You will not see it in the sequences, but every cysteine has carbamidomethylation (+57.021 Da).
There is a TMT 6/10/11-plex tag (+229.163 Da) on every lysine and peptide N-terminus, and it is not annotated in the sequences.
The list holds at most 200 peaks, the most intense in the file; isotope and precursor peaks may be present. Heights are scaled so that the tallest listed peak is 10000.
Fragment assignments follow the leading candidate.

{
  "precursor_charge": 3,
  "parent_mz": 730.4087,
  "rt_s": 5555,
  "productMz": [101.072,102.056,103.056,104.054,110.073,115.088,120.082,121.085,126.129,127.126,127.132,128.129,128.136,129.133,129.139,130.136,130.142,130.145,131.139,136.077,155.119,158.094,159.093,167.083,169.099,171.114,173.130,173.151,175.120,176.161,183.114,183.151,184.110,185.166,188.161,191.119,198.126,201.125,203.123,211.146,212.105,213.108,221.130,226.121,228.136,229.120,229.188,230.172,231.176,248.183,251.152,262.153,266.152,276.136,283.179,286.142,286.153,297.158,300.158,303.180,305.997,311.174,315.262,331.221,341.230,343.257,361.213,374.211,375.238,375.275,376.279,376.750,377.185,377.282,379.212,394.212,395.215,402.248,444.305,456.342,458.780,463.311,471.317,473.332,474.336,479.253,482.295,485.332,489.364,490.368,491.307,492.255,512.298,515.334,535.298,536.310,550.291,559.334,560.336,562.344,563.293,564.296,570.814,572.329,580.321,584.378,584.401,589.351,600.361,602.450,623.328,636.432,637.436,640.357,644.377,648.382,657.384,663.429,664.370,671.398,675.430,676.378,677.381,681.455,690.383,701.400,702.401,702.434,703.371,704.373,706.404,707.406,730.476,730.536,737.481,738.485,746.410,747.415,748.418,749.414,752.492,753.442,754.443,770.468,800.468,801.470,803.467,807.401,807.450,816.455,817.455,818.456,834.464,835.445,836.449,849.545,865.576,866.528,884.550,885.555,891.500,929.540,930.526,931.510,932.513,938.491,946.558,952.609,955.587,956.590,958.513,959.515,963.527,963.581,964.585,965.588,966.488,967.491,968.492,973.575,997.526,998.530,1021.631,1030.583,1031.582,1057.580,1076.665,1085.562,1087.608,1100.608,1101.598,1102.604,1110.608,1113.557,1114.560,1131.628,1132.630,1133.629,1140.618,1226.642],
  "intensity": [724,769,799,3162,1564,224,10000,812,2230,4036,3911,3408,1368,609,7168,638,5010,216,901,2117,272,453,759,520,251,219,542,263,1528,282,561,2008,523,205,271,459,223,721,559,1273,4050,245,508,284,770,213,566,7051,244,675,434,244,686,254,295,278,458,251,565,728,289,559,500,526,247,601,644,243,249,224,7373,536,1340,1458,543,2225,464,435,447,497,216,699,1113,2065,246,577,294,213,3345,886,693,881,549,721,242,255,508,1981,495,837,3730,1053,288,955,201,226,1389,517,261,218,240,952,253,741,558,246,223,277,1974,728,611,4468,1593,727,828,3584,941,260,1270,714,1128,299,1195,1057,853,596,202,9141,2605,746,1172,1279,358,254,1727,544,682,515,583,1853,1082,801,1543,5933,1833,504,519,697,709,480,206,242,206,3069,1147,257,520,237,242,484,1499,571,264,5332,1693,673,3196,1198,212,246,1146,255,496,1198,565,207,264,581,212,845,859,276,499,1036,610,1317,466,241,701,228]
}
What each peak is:
* 175.120 = y1
* 262.153 = y2
* 375.238 = y3
* 512.298 = y4
* 640.357 = y5
* 753.442 = y6
* 866.528 = y7
* 963.581 = y8
* 482.295 = y8++
* 1076.665 = y9
* 331.221 = b1
* 444.305 = b2
* 559.334 = b3
* 706.404 = b4
* 835.445 = b5
* 966.488 = b6
* 1113.557 = b7
* 1226.642 = b8
* 158.094 = y1-NH3
* 623.328 = y5-NH3
* 946.558 = y8-NH3
* 807.450 = a5
* 938.491 = a6
* 1085.562 = a7
* 379.212 = internal-LQH
* 589.351 = internal-PILQH
* 702.434 = internal-PILQHI
* 101.072 = imm. Q
* 102.056 = imm. E
* 104.054 = imm. M
* 110.073 = imm. H
* 120.082 = imm. F
* 230.172 = intact tag
* 126.129 = reporter ion
* 127.126 = reporter ion
* 127.132 = reporter ion
* 128.129 = reporter ion
* 128.136 = reporter ion
* 129.133 = reporter ion
* 129.139 = reporter ion
* 130.136 = reporter ion
* 130.142 = reporter ion
* 130.145 = reporter ion
* 131.139 = reporter ion
* 121.085 = imm. F M+1
* 231.176 = intact tag M+1
* 560.336 = b3 M+1
* 707.406 = b4 M+1
* 754.443 = y6 M+1
* 836.449 = b5 M+1
* 964.585 = y8 M+1
* 965.588 = y8 M+2
* 967.491 = b6 M+1
* 968.492 = b6 M+2
* 1114.560 = b7 M+1
Shortlist: {"TLDFEMFLPILQHISR": 0.99}
Modified residues: only the fixed ones
Chemical formula: C99[13C]4H162N23[15N]O26S
Theoretical neutral mass: 2188.1917 Da
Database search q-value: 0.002
Protein match: Myosin light chain 4 (Myl4, P09541)
Location: 106-121
Taxon: Mus musculus
Observed mass: 2188.204 Da
Probably co-isolated: MMAIAPNVTVMVGELVGAR, charge 3, m/z 730.07; its peaks: y3 303.180, y4 402.248, b2 492.255, y5 515.334, b3 563.293, y6 644.377, b4 676.378, y7 701.400, b5 747.415, y8 800.468, y9 931.510, b7 958.513, y10 1030.583, b8 1057.580, y11 1131.628

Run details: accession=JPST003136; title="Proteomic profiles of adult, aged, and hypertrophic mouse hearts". The analysed material came from Mus musculus. Recorded for this sample: strain: C57BL/6J; material: heart left ventricle. Enzymatic digestion was performed using trypsin. Note that the data were acquired on Q Exactive with HCD fragmentation.